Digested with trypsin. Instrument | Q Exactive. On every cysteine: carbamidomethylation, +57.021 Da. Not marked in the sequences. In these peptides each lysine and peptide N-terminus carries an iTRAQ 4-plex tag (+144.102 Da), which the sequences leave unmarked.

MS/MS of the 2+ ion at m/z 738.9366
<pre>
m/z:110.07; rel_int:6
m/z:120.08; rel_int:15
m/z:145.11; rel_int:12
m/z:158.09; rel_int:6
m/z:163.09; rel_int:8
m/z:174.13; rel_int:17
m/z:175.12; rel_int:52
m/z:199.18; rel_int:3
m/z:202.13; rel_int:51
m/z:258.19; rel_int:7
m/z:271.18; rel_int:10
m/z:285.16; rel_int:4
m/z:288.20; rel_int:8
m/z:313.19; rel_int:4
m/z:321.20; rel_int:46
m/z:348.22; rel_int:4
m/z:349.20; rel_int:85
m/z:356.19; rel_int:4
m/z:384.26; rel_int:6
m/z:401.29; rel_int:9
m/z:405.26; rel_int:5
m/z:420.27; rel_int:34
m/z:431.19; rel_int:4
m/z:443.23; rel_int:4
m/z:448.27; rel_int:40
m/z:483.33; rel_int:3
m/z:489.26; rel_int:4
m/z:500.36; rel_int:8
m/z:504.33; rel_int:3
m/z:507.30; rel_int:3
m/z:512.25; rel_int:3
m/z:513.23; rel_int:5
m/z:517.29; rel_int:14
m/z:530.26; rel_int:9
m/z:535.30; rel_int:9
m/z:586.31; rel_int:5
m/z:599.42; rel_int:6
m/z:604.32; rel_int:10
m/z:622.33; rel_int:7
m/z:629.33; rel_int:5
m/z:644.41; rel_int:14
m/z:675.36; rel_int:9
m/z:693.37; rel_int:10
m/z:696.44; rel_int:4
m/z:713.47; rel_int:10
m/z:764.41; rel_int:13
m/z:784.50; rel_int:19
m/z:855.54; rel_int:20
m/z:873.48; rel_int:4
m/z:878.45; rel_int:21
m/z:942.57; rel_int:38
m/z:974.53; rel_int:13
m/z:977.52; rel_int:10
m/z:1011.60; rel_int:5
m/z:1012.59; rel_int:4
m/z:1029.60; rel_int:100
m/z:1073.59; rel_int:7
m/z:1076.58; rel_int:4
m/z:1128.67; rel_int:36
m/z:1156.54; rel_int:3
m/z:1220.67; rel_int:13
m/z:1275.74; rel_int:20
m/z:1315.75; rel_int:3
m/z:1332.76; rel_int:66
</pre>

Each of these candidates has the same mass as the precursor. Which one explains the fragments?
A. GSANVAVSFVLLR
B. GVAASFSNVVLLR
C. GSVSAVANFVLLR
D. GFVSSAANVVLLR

D
b and y ions matched to peaks: 8 for A, 12 for B, 8 for C and 22 for D.

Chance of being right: 0.99
Annotated peaks: 175.12 [y1] | 288.20 [y2] | 401.29 [y3] | 500.36 [y4] | 599.42 [y5] | 713.47 [y6] | 784.50 [y7] | 855.54 [y8] | 942.57 [y9] | 1029.60 [y10] | 1128.67 [y11] | 1275.74 [y12] | 202.13 [b1] | 349.20 [b2] | 448.27 [b3] | 535.30 [b4] | 622.33 [b5] | 693.37 [b6] | 764.41 [b7] | 878.45 [b8] | 977.52 [b9] | 1076.58 [b10] | 158.09 [y1-NH3] | 271.18 [y2-NH3] | 384.26 [y3-NH3] | 483.33 [y4-NH3] | 696.44 [y6-NH3] | 1011.60 [y10-H2O] | 1012.59 [y10-NH3] | 517.29 [b4-H2O] | 604.32 [b5-H2O] | 675.36 [b6-H2O] | 174.13 [a1] | 321.20 [a2] | 420.27 [a3] | 507.30 [a4] | 285.16 [ANV internal] | 313.19 [NVV internal] | 356.19 [AANV internal] | 120.08 [imm F] | 145.11 [tag ion]